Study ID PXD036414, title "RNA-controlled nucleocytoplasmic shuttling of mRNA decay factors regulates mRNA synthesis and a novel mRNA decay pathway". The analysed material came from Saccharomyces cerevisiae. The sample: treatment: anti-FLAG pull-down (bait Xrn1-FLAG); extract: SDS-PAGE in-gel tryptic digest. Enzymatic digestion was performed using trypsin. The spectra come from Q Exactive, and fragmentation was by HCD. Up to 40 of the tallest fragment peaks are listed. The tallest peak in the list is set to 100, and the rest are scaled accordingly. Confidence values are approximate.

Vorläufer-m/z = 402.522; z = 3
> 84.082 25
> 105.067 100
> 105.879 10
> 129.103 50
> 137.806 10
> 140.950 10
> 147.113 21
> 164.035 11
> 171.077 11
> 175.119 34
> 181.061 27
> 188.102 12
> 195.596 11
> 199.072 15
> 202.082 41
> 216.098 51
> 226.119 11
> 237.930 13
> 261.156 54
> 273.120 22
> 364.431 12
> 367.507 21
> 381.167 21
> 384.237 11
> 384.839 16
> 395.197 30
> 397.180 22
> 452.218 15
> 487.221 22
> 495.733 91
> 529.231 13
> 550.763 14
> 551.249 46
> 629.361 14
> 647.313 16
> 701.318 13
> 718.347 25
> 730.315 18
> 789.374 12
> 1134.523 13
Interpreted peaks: 495.733 -> y_9^2, 261.156 -> y_2, 216.098 -> b_2, 129.103 -> y_1-H2O, 551.249 -> y_10-NH3^2, 202.082 -> internal-SN, 395.197 -> y_7^2, 718.347 -> y_6, 84.082 -> K-NH3 immonium, 273.120 -> internal-SNA, 487.221 -> y_9-NH3^2, 147.113 -> y_1, 647.313 -> y_5, 452.218 -> y_8^2, 199.072 -> b_2-NH3, 550.763 -> y_10-H2O^2, 701.318 -> y_6-NH3, 188.102 -> a_2
Peptide call: SQSNAADRDNK, 99%
PTMs: none
Protein: 5'-3' exoribonuclease 1 (XRN1, P22147)
Neutral mass: 1204.544 Da
Order not shown by the fragments: S1-Q2, D7-D9